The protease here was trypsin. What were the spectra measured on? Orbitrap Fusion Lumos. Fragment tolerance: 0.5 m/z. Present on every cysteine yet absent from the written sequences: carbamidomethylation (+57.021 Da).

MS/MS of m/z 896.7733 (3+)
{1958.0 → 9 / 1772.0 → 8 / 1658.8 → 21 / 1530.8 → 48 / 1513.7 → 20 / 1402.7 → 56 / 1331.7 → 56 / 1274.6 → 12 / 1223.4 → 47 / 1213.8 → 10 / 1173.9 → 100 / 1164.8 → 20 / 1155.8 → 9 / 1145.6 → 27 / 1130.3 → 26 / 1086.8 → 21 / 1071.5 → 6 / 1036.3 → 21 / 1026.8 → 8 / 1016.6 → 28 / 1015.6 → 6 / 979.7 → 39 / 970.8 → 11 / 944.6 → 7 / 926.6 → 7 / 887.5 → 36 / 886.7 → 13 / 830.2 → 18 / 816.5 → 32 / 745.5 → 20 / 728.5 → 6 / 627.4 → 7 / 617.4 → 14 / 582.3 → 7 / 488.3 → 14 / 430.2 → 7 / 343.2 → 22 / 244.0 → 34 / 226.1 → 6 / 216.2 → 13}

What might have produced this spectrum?
NEVSSTIGELKQAGEEEAAQEAIER (near certain)

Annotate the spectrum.
m/z 1173.9: y22++
m/z 1402.7: y13
m/z 1331.7: y12
m/z 1530.8: y14
m/z 1223.4: y23++
m/z 979.7: y18++
m/z 887.5: y8
m/z 244.0: b2
m/z 816.5: y7
m/z 1016.6: y9
m/z 1145.6: y10
m/z 1130.3: y21++
m/z 343.2: b3
m/z 1658.8: y15
m/z 1036.3: y19++
m/z 1086.8: y20++
m/z 1164.8: y22-H2O++
m/z 745.5: y6
m/z 1513.7: y14-NH3
m/z 830.2: y15++
m/z 488.3: y4
m/z 617.4: y5
m/z 886.7: y16++
m/z 216.2: a2
m/z 1274.6: y11
m/z 970.8: y18-H2O++
m/z 1958.0: y18
m/z 1772.0: y16
m/z 430.2: b4
m/z 728.5: y6-NH3
m/z 226.1: b2-H2O

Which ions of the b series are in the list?
b2, b3 and b4.